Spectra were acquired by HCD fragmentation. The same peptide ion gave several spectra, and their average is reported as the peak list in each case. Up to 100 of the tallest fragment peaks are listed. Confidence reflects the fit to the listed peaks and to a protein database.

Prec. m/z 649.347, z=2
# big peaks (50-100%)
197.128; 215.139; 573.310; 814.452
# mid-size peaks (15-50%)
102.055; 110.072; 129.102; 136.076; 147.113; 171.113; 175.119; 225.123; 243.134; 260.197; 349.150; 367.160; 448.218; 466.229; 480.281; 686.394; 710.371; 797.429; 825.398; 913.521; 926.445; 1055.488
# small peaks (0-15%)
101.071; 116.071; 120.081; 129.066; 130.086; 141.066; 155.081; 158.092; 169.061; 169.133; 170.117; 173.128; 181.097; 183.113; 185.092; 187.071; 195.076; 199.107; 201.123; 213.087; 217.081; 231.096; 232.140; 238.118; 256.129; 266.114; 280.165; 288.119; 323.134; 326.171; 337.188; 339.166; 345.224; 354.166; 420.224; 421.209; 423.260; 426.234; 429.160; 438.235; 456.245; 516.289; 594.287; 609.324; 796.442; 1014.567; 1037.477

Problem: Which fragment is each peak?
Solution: 101.071 is imm. Q, 102.055 is a(1), 158.092 is y(1)-NH3, 169.061 is b(2)-H2O, 175.119 is y(1), 187.071 is b(2), 232.140 is y(2), 256.129 is a(3), 266.114 is b(3)-H2O, 345.224 is y(3), 367.160 is b(4)-H2O, 426.234 is PTVQ internal, 466.229 is b(5)-H2O, 516.289 is y(5), 573.310 is y(6), 594.287 is b(6)-H2O, 686.394 is y(7), 797.429 is y(8)-NH3, 814.452 is y(8), 913.521 is y(9), 1014.567 is y(10)

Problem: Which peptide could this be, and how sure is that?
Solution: EGPTVQIGGNIGR (confidence 0.99)

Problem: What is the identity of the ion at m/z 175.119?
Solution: Ion: y(1). m/z: 175.119. Corresponds to the last residue (R), charge 1+.

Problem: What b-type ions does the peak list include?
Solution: b2.